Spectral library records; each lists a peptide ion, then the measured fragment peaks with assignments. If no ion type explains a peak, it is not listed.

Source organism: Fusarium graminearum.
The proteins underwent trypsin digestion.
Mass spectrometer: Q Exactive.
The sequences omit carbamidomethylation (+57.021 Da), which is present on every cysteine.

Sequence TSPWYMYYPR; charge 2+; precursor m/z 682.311
136.0762 = 5 Imm-Y; 157.0971 = 2 int SP-CO; 159.0921 = 12 Imm-W; 161.0924 = 18 a2; 175.1194 = 6 y1; 185.0937 = 2 int SP; 189.0880 = 7 b2; 255.1461 = 18 y2-NH3; 256.1450 = 48 int PW-CO; 268.1291 = 3 b3-H2O
272.1724 = 13 y2; 284.1400 = 52 int PW; 295.1118 = 5 int YM; 322.1555 = 5 int WY-CO; 350.1497 = 2 int WY; 418.2097 = 3 y3-NH3; 435.2357 = 11 y3; 447.2036 = 12 int PWY; 458.1754 = 5 int YMY; 531.2312 = 5 y7-NH3 2+
578.2425 = 2 int PWYM; 588.2723 = 8 y8 2+; 598.2997 = 25 y4; 729.3411 = 44 y5; 892.4045 = 100 y6; 1078.4856 = 46 y7; 1175.5416 = 26 y8
Estimated probability: 0.99

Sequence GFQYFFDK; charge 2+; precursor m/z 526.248
84.0452 = 15 Imm-Q-NH3; 84.0816 = 7 Imm-K-NH3; 101.0717 = 32 Imm-Q; 120.0814 = 100 Imm-F; 129.1029 = 10 y1-H2O; 130.0868 = 8 y1-NH3; 136.0764 = 5 Imm-Y; 147.1133 = 16 y1; 177.1028 = 89 a2; 205.0979 = 13 b2
235.1073 = 1 int FD-CO; 244.1305 = 4 y2-H2O; 245.1133 = 1 y2-NH3; 262.1405 = 25 y2; 263.1025 = 1 int FD; 264.1351 = 4 int QY-CO; 267.1504 = 3 int FF-CO; 276.1346 = 3 int FQ; 278.6424 = 1 y4 2+; 283.1445 = 9 int YF-CO
292.1305 = 5 int QY; 295.1459 = 2 int FF; 311.1400 = 8 int YF; 333.1572 = 3 b3; 391.1998 = 1 y3-H2O; 409.2094 = 26 y3; 410.1725 = 3 int FFD; 415.1975 = 7 y6-H2O 2+; 439.1994 = 5 int FQY; 556.2784 = 17 y4
573.2372 = 2 int YFFD; 719.3428 = 17 y5; 829.3861 = 3 y6-H2O; 830.3768 = 12 y6-NH3; 847.4025 = 5 y6
Estimated probability: 0.99

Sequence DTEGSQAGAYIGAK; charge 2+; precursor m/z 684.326
101.0714 = 10 Imm-Q; 102.0556 = 38 Imm-E; 129.0666 = 9 int AG; 129.1028 = 20 y1-H2O; 130.0866 = 14 y1-NH3; 136.0762 = 19 Imm-Y; 147.1134 = 28 y1; 169.0609 = 10 int EG-H2O; 187.0719 = 12 int EG; 189.0875 = 58 a2
198.0877 = 6 int SQ-H2O; 199.0718 = 86 b2-H2O; 201.1238 = 6 y2-NH3; 213.0880 = 7 int TE-H2O; 216.0986 = 13 int SQ; 217.0825 = 39 b2; 218.1509 = 14 y2; 231.0978 = 10 int TE; 255.1090 = 9 int GSQ-H2O; 273.1192 = 12 int GSQ
275.1721 = 84 y3; 292.1296 = 11 int GAY; 328.1148 = 41 b3-H2O; 344.1578 = 6 int GSQA; 346.1250 = 10 b3; 363.1665 = 9 int AGAY; 385.1365 = 12 b4-H2O; 388.2564 = 54 y4; 403.1472 = 11 b4; 472.1674 = 10 b5-H2O
490.1800 = 8 b5; 551.3202 = 39 y5; 600.2332 = 6 b6-H2O; 622.3563 = 15 y6; 679.3792 = 100 y7; 750.4162 = 92 y8; 861.4525 = 23 y9-NH3; 878.4776 = 26 y9; 965.5051 = 31 y10; 1005.5036 = 6 y11-NH3
1022.5295 = 61 y11; 1151.5719 = 14 y12
Estimated probability: 0.99

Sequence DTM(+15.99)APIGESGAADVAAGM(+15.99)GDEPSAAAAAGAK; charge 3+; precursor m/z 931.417
205.0651 = 9 int GM(+15.99); 275.1720 = 14 y3; 320.0922 = 6 int M(+15.99)GD; 346.1087 = 10 b3-H2O; 346.2095 = 16 y4; 364.1182 = 35 b3; 377.1125 = 5 int GM(+15.99)GD; 397.2098 = 11 int PIGE; 398.2065 = 6 int PSAAA; 407.7243 = 13 y10 2+
417.2473 = 19 y5; 435.1556 = 29 b4; 469.2455 = 5 int PSAAAA; 488.2835 = 15 y6; 532.2070 = 6 b5; 559.3217 = 13 y7; 630.3600 = 11 y8; 631.7925 = 4 y14 2+; 645.2917 = 13 b6; 687.2990 = 6 y16-NH3 2+
702.3111 = 6 b7; 717.3936 = 9 y9; 814.4442 = 100 y10; 831.3552 = 11 b8; 918.3944 = 5 b9; 925.4774 = 7 y11-H2O; 943.4883 = 22 y11; 975.4163 = 5 b10; 1046.4465 = 6 b11; 1058.5122 = 11 y12
1097.5150 = 5 y13-H2O; 1115.5350 = 46 y13; 1232.5149 = 11 b13; 1255.5984 = 16 y15-CH4SO; 1262.5662 = 10 y14; 1319.5919 = 30 y15; 1331.5841 = 5 b14; 1390.6313 = 16 y16; 1397.6750 = 7 y17-CH4SO; 1461.6754 = 16 y17
Estimated probability: 0.99

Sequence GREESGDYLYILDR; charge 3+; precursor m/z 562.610
136.0761 = 63 Imm-Y; 145.0614 = 1 int SG; 158.0930 = 3 y1-NH3; 175.1195 = 26 y1; 197.1050 = 2 b2-NH3; 201.1243 = 1 int LD-CO; 229.1195 = 3 int LD; 249.1604 = 20 int YL-CO; 260.0890 = 2 int SGD; 273.1202 = 7 y2-NH3
277.1553 = 9 int YL; 290.1462 = 7 y2; 366.1543 = 1 b7 2+; 386.2037 = 6 y3-NH3; 403.2309 = 36 y3; 447.6848 = 2 b8 2+; 472.2171 = 4 b4; 499.2906 = 2 y4-NH3; 516.3157 = 48 y4; 559.2501 = 2 b5
598.2600 = 1 b6-H2O; 616.2721 = 3 b6; 633.2977 = 2 b11-H2O 2+; 662.3502 = 2 y5-NH3; 679.3795 = 84 y5; 731.2973 = 100 b7; 792.4634 = 12 y6; 866.3673 = 7 a8; 876.3475 = 1 b8-H2O; 894.3613 = 55 b8
955.5212 = 2 y7; 979.4504 = 16 a9; 1007.4455 = 24 b9; 1142.5200 = 5 a10; 1170.5038 = 8 b10
Estimated probability: 0.99